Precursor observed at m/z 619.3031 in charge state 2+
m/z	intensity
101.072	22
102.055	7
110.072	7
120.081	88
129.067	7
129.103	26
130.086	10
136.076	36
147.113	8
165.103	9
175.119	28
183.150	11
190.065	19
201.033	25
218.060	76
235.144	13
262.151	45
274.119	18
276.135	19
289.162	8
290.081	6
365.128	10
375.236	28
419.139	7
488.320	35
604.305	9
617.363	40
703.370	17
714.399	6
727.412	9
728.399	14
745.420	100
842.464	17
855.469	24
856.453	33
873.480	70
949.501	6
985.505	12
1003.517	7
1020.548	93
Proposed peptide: GC(cam)FQQELLSR
Est. probability: 99%
Not ruled out: none close
Formula: C52H84N16O17S
Calculated monoisotopic mass: 1236.5921 Da
Intensity explained: 75%
Bonds covered: 8 of 9
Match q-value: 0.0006
Source protein: Uncharacterized protein (Tb11.01.5780, Q382B8)
Position in protein: 253-262
Order not fixed by the main ion series: G1-C2
Matched peaks:
175.119  y1+
262.151  y2+
375.236  y3+
488.320  y4+
617.363  y5+
745.420  y6+
873.480  y7+
1020.548  y8+
218.060  b2+
365.128  b3+
727.412  y6-H2O+
728.399  y6-NH3+
855.469  y7-H2O+
856.453  y7-NH3+
1003.517  y8-NH3+
190.065  a2+
276.135  int. FQ
101.072  imm. Q
102.055  imm. E
120.081  imm. F

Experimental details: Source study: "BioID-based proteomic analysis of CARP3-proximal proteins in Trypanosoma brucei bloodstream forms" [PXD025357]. The biological material was derived from Trypanosoma brucei. Recorded for this sample: material: cells; time: bloodstream form. Proteolysis was carried out with trypsin. Spectra were acquired on Q Exactive. Processing: isotope clusters collapsed and converted to charge 1; other peaks left as measured.